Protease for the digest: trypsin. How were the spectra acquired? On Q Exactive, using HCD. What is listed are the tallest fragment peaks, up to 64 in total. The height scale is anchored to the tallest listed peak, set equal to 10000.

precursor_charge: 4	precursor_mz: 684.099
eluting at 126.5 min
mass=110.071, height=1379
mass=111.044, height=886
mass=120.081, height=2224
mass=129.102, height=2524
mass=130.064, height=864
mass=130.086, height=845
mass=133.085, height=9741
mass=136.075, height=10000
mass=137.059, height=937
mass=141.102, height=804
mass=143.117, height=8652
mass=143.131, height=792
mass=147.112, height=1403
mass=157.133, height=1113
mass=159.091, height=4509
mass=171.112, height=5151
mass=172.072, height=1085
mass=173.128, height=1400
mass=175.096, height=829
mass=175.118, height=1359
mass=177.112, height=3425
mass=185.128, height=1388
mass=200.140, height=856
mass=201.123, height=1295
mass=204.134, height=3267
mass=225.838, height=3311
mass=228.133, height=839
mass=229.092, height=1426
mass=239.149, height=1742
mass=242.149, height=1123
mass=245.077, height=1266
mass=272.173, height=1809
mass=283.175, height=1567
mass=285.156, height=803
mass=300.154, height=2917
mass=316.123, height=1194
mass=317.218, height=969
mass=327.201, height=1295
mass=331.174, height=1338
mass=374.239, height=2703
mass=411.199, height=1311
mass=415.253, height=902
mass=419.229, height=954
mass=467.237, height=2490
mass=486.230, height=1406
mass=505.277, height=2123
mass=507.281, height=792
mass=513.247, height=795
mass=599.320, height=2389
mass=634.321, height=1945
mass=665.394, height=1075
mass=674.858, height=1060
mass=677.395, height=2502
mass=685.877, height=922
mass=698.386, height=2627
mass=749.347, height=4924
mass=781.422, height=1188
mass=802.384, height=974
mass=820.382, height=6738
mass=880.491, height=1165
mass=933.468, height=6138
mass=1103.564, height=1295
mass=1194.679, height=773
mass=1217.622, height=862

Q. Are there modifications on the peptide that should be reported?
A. No modification to report.

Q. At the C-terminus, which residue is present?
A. Lysine, written K.

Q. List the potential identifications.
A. GLEWLVSLYNNNLNGILADEMGLGK, 0.99

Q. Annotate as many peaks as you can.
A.
129.102 y1-18
130.086 y1-17
136.075 immonium Y
143.117 a2
147.112 y1
157.133 LA-28 internal
159.091 immonium W
171.112 b2
172.072 NG internal
173.128 SL-28 internal
185.128 LA internal
200.140 NL-28 internal
201.123 SL internal
204.134 y2
228.133 NL internal
229.092 NN internal
245.077 DE internal
285.156 LNG internal
300.154 b3
317.218 y3
374.239 y4
467.237 y9^2+
486.230 b4
505.277 y5
599.320 b5
634.321 y6
698.386 b6
749.347 y7
820.382 y8
880.491 b8-18
933.468 y9
1103.564 y11
1217.622 y12

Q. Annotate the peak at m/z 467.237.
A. The ion observed at m/z 467.237 is y9^2+. It represents the last 9 residues (LADEMGLGK), charge 2+.